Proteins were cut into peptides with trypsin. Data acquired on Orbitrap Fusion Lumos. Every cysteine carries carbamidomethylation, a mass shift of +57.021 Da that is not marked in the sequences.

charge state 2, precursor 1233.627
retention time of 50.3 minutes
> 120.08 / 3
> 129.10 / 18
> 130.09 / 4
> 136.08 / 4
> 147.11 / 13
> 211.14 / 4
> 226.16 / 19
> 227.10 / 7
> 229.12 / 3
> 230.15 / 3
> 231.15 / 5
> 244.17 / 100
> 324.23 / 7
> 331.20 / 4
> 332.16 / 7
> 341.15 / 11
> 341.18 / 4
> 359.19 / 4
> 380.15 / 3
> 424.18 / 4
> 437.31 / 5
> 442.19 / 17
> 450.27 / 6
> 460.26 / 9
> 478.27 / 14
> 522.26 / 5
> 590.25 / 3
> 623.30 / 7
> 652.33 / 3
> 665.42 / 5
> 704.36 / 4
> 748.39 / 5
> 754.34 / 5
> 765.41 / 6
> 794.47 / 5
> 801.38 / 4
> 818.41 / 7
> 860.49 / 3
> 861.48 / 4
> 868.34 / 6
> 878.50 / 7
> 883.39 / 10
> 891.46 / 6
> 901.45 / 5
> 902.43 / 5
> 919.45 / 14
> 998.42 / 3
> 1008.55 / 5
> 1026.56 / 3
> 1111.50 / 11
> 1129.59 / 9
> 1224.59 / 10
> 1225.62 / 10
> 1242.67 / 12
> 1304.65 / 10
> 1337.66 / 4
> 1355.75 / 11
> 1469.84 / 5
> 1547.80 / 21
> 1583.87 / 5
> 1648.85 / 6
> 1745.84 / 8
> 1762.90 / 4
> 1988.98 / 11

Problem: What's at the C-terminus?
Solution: It is lysine (K).

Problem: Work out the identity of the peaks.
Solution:
147.11 → y(1)
244.17 → y(2)
359.19 → y(3)
522.26 → y(4)
623.30 → y(5)
754.34 → y(6)
883.39 → y(7)
998.42 → y(8)
1111.50 → y(9)
1224.59 → y(10)
1337.66 → y(11)
1547.80 → y(13)
1648.85 → y(14)
1762.90 → y(15)
1988.98 → y(17)
230.15 → b(2)
331.20 → b(3)
478.27 → b(4)
704.36 → b(6)
818.41 → b(7)
919.45 → b(8)
1129.59 → b(10)
1242.67 → b(11)
1355.75 → b(12)
1583.87 → b(14)
129.10 → y(1)-H2O
130.09 → y(1)-NH3
226.16 → y(2)-H2O
341.18 → y(3)-H2O
460.26 → b(4)-H2O
801.38 → b(7)-NH3
901.45 → b(8)-H2O
902.43 → b(8)-NH3
450.27 → a(4)
891.46 → a(8)
211.14 → int. PI
227.10 → int. PE
229.12 → int. LD
324.23 → int. PIL
341.15 → int. PEN
380.15 → int. TYD
437.31 → int. PILI
442.19 → int. PENT
652.33 → int. PENTPI
665.42 → int. PILILD
120.08 → imm(F)
136.08 → imm(Y)

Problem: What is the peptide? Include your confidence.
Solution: KTTFPENTPILILDEMTYDPK
Reliability: firm, 99%
Runners-up: none in contention

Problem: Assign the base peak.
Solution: That's y(2) at m/z 244.17, in other words the last 2 residues (PK), charge 1+.

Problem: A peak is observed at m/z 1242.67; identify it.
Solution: m/z 1242.67 = b(11); the first 11 residues (KTTFPENTPIL), charge 1+.